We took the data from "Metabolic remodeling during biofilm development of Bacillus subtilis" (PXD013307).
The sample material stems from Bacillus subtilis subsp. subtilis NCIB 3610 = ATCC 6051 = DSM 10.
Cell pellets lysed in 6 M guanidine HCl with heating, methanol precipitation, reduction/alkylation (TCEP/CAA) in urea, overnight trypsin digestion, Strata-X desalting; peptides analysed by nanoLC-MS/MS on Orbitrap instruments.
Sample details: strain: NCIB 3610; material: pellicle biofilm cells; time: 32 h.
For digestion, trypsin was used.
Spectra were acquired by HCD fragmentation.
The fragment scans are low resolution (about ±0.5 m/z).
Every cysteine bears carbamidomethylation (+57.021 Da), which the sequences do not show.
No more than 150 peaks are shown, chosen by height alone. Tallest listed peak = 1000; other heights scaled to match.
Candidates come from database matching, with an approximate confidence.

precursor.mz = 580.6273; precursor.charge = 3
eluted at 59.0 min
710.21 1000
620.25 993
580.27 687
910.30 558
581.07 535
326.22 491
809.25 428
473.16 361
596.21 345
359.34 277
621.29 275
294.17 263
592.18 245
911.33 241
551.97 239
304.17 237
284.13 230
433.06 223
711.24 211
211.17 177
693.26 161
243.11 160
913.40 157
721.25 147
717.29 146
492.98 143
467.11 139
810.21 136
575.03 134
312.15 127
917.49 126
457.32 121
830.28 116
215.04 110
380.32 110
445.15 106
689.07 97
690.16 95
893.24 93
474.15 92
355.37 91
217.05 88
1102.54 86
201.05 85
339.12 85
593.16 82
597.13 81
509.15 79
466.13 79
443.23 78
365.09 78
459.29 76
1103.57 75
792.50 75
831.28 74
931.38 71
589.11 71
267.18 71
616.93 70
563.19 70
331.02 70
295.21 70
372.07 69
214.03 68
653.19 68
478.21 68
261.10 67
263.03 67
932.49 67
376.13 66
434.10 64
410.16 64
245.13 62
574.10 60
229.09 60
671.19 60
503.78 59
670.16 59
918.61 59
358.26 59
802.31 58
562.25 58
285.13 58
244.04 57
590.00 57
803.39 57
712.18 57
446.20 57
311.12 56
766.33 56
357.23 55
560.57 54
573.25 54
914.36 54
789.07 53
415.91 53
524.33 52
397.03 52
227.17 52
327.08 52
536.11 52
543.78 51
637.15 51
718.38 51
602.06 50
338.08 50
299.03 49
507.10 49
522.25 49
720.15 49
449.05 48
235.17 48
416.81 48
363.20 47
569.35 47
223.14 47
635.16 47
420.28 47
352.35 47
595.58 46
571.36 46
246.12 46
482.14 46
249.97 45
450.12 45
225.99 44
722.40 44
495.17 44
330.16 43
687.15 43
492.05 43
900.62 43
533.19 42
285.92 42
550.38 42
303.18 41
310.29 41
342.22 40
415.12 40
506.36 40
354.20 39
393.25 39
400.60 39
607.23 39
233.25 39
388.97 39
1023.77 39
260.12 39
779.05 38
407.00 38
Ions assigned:
  304.17 y2 +ER
  433.06 y3 +E
  217.05 y3^2
  596.21 y4 +Y
  710.21 y5 +N
  809.25 y6 +V
  910.30 y7 +T
  211.17 b2 +PL
  326.22 b3 +D
  473.16 b4 +F
  620.25 b5 +F
  717.29 b6 +P
  830.28 b7 +L
  931.38 b8 +T
  693.26 y5-NH3
  913.40 b8-H2O
  457.32 b8-H2O^2
  445.15 a4
  434.10 y3 M+1
  474.15 b4 M+1
  597.13 y4 M+1
  621.29 b5 M+1
  711.24 y5 M+1
  718.38 b6 M+1
  810.21 y6 M+1
  831.28 b7 M+1
  911.33 y7 M+1
  914.36 b8-H2O M+1
ID: PLDFFPLTVNYEER
Certainty: 99%
Other candidates: -
Modified residues: none
Elemental formula: C82H118N18O24
Calculated mass: 1738.8566 Da
Error: +2.0 ppm
Intensity explained: 42%
Backbone bonds with an ion: 11 of 13
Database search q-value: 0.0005
Neutral mass: 1738.860 Da